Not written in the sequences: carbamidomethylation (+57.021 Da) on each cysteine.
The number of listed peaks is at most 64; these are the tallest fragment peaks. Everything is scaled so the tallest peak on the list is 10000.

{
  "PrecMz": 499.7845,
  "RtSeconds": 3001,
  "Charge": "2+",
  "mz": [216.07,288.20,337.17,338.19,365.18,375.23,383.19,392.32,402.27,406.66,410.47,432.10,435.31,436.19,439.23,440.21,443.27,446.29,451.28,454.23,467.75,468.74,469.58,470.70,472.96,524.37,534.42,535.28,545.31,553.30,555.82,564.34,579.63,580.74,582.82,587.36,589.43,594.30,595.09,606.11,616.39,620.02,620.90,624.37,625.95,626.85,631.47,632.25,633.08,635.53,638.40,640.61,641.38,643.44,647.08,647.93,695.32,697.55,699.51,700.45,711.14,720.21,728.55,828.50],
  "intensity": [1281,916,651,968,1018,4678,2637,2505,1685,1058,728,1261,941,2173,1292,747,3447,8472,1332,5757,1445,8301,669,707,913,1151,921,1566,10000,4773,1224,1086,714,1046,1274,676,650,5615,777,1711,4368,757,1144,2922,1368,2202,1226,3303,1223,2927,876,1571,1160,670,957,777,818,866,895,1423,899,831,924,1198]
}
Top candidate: (+27.99)-TGPVAVASLR (80%); T(+27.99)GPVAVASLR (5%)
Measured neutral mass: 997.554 Da
Fragment ions (best match): y5 (545.31), y4 (446.29), b5 (454.23), b6 (553.30), y3 (375.23), y6 (616.39), b7 (624.37), b4 (383.19), b5-H2O (436.19), b6-H2O (535.28), b4-H2O (365.18), y9^2 (435.31), y2 (288.20)

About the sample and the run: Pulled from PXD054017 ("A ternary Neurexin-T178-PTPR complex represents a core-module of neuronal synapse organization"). The study covers Mus musculus and Rattus norvegicus. Multi-epitope affinity purifications with many antibodies against synaptic proteins, using solubilized mouse brain membranes, were analysed by label-free MS to map trans-synaptic protein networks; IgG and target-knockout APs serve as negative controls. Knockdown of the tetraspanin T178B in cultured neurons tested its role in the Neurexin-T178-PTPR core module. Sample conditions: material: brain membrane fraction; treatment: affinity purification with anti-NRX1A; method: Orbitrap Elite, CID top10. Protease used: trypsin. Tandem mass spectra were obtained by CID. The fragment scans are low resolution (about ±0.5 m/z).